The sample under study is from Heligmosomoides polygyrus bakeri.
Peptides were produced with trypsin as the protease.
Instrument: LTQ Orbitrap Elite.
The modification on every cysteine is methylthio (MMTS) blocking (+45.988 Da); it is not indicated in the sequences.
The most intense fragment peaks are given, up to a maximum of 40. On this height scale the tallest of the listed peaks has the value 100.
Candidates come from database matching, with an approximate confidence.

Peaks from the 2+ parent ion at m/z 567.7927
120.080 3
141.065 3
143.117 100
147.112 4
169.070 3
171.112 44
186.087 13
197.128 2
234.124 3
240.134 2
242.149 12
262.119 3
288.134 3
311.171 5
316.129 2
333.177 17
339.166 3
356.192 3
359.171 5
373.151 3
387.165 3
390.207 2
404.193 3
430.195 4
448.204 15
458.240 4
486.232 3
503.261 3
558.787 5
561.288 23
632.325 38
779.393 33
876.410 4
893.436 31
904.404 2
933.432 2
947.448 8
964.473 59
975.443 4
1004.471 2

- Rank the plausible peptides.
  {"GIANFALDGEK": "secure, 99%"}

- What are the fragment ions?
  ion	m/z
y1	147.112
y3	333.177
y4	448.204
y5	561.288
y6	632.325
y7	779.393
y8	893.436
y9	964.473
b2	171.112
b3	242.149
b4	356.192
b5	503.261
y4-18	430.195
y8-17	876.410
y9-17	947.448
b4-17	339.166
b5-17	486.232
a2	143.117
parent-18^2	558.787
internal-AN	186.087
internal-NF-28	234.124
internal-NF	262.119
internal-ANFA	404.193
F immonium	120.080